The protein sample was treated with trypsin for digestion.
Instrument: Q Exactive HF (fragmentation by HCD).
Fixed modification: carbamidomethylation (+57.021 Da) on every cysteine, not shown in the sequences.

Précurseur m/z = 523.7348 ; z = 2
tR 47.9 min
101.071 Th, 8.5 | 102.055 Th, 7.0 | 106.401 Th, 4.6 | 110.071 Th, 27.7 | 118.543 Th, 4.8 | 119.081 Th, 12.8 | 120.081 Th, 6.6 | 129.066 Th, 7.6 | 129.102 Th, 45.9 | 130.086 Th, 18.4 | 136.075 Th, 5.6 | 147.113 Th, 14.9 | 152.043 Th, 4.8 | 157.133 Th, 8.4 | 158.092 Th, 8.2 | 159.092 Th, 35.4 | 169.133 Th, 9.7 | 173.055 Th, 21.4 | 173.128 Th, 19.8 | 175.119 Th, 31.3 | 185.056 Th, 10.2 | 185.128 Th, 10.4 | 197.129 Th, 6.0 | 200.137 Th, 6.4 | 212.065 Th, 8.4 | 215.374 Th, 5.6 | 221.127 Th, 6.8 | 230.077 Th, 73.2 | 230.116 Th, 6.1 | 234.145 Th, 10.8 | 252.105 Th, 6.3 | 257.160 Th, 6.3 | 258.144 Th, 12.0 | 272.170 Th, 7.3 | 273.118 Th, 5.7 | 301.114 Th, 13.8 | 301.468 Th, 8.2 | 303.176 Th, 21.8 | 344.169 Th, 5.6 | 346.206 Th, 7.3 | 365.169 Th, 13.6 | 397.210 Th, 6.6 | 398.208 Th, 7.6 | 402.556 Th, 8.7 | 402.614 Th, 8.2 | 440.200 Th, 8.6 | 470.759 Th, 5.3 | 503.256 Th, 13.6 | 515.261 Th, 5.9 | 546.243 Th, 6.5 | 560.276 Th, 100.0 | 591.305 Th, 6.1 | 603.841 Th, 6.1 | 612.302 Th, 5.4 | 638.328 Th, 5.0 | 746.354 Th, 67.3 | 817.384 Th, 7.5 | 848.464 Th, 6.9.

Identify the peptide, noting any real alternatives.
#1 DGGAWGAEQR (secure, 99%)

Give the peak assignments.
560.276 [y5], 230.077 [b3], 746.354 [y6], 159.092 [W immonium], 175.119 [y1], 303.176 [y2], 173.055 [b2], 301.114 [b4], 365.169 [y6-17^2], 503.256 [y4], 101.071 [Q immonium], 212.065 [b3-18], 158.092 [y1-17], 129.066 [int(GA)], 102.055 [E immonium], 273.118 [a4]

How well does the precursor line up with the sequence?
Calculated m/z 523.7361 implies an error of -2.6 ppm.

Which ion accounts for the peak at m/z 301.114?
Peak at m/z 301.114, assigned b4: the first 4 residues (DGGA), charge 1+.